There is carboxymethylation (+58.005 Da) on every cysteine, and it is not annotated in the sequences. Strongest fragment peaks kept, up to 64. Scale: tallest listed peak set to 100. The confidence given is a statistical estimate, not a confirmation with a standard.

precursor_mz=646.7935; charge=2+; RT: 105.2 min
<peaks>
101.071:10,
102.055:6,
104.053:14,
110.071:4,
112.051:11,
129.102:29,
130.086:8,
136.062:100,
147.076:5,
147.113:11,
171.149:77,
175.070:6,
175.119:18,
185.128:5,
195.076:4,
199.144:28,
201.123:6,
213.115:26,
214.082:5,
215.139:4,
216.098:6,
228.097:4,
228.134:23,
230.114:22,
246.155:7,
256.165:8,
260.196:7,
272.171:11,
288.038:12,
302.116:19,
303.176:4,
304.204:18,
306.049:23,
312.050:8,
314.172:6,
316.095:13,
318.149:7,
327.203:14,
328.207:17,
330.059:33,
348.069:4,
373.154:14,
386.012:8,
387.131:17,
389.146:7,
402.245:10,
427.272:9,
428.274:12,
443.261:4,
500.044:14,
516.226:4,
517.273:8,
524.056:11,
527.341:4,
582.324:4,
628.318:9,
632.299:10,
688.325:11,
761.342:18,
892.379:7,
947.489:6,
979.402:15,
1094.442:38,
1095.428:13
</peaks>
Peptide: VVDSMEDDVQR
Assignment confidence: very strong
Next best: none
Modifications: none | Chemical formula: C51H85N15O22S | Intensity explained: 28% | Backbone bonds with an ion: 9 of 10 | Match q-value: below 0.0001 | Source protein: Phenylalanine--tRNA ligase alpha subunit (FARSA, U3B9Z7) | Protein's organism: Callithrix jacchus | Precursor neutral mass: 1291.572 Da | Order not fixed by the main ion series: none
Peaks accounted for: y1 at 175.119, y2 at 303.176, y3 at 402.245, y4 at 517.273, y5 at 632.299, y6 at 761.342, y7 at 892.379, y9 at 1094.442, b2 at 199.144, b3 at 314.172, a2 at 171.149, immonium Q at 101.071, immonium E at 102.055, immonium M at 104.053

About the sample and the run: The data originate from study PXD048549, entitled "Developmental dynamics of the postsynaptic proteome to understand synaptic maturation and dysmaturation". The study covers Callithrix jacchus and Mus musculus. Protein cleavage by trypsin. Acquisition: HCD on Q Exactive HF-X.